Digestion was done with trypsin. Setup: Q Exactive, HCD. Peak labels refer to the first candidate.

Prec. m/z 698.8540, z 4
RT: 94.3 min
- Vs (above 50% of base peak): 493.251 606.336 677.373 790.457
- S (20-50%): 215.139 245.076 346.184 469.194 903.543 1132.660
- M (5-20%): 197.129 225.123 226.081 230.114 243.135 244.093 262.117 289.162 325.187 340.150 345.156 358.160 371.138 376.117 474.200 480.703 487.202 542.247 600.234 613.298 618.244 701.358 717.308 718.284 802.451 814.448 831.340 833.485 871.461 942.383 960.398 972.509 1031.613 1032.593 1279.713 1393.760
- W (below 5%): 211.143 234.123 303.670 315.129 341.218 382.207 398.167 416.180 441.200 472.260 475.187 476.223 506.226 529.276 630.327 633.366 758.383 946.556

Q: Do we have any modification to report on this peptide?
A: No, there is none to report.

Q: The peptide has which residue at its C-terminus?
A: R (arginine).

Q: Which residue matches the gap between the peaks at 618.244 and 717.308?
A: The gap comes to 99.064. The residue that fits is valine (V), residue mass 99.068.

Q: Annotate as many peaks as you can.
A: {"y2 +NR": 289.16, "y3 +G": 346.18, "y4 +F": 493.25, "y5 +L": 606.34, "y5^2": 303.67, "y6 +A": 677.37, "y7 +L": 790.46, "y8 +L": 903.54, "y11 +FTQ": 1279.71, "y12 +N": 1393.76, "y14^2 +PI": 802.45, "b2 +EL": 243.14, "b3 +D": 358.16, "b4 +E": 487.20, "b5 +M": 618.24, "b6 +V": 717.31, "b8 +NE": 960.40, "y4-NH3": 476.22, "b2-H2O": 225.12, "b3-H2O": 340.15, "b4-H2O": 469.19, "b5-H2O": 600.23, "b8-H2O": 942.38, "a2": 215.14, "PI internal": 211.14, "NE-H2O internal": 226.08, "TQ internal": 230.11, "NF-CO internal": 234.12, "NE internal": 244.09, "DE internal": 245.08, "NF internal": 262.12, "NEA internal": 315.13, "PIN internal": 325.19, "DEM internal": 376.12, "GPIN internal": 382.21, "NEAT internal": 416.18, "EMVN internal": 474.20, "DEMV internal": 475.19, "PINFTQ internal": 701.36}

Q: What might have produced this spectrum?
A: ELDEMVNEATGPINFTQLLALFGNR, firm, 99%

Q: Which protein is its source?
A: EF-hand domain-containing protein (PSYICH_LOCUS14767, A0A9P0D530), residues 92 to 116.

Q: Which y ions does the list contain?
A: y2, y3, y4, y5, y6, y7, y8, y11, y12 and y14.

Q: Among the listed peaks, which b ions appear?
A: b2, b3, b4, b5, b6 and b8.